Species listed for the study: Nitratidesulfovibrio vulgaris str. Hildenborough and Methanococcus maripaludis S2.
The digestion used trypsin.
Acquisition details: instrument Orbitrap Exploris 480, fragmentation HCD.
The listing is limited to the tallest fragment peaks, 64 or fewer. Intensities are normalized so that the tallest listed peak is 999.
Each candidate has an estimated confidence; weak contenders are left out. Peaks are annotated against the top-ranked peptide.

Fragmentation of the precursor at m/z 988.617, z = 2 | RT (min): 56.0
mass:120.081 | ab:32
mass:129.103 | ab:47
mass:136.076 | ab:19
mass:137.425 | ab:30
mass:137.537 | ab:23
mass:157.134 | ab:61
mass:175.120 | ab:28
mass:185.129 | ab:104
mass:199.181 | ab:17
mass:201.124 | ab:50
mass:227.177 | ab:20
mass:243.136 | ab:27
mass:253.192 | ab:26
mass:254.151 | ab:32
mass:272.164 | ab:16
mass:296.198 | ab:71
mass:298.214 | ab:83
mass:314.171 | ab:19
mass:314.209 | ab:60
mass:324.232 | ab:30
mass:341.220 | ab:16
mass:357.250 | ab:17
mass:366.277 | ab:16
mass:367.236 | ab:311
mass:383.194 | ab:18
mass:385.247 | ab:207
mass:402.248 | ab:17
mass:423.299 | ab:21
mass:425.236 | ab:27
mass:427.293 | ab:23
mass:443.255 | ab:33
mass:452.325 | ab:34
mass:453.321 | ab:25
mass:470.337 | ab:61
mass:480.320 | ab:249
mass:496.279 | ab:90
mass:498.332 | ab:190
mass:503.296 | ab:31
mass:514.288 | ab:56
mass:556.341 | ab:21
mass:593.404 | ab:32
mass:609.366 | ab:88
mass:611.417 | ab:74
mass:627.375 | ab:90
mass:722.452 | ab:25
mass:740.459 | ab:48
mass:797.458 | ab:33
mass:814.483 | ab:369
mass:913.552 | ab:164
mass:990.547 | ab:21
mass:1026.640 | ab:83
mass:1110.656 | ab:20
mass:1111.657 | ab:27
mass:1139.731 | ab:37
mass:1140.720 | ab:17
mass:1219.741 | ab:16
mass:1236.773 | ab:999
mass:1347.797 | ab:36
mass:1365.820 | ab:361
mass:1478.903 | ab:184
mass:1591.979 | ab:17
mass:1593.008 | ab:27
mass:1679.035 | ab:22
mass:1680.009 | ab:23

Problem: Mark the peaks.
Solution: 175.120 [y1 +R] | 402.248 [y3 +LN] | 503.296 [y4 +T] | 814.483 [y7 +PTL] | 913.552 [y8 +V] | 1026.640 [y9 +L] | 1139.731 [y10 +L] | 1236.773 [y11 +P] | 1365.820 [y12 +E] | 1478.903 [y13 +I] | 1591.979 [y14 +L] | 185.129 [b2 +AI] | 298.214 [b3 +L] | 385.247 [b4 +S] | 498.332 [b5 +L] | 611.417 [b6 +I] | 740.459 [b7 +E] | 797.458 [y7-NH3] | 1219.741 [y11-NH3] | 1347.797 [y12-H2O] | 367.236 [b4-H2O] | 480.320 [b5-H2O] | 593.404 [b6-H2O] | 722.452 [b7-H2O] | 157.134 [a2] | 357.250 [a4] | 470.337 [a5] | 199.181 [internal IL-CO] | 201.124 [internal LS] | 227.177 [internal IL] | 243.136 [internal IE] | 296.198 [internal ILS-H2O] | 314.209 [internal ILS] | 324.232 [internal PLL] | 423.299 [internal PLLV] | 427.293 [internal ILSL] | 443.255 [internal SLIE]

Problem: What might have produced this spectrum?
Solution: AILSLIEPLLVPTLTLNR
Assignment confidence: confident, 99%
Next best: none

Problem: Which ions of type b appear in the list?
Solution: b2, b3, b4, b5, b6 and b7.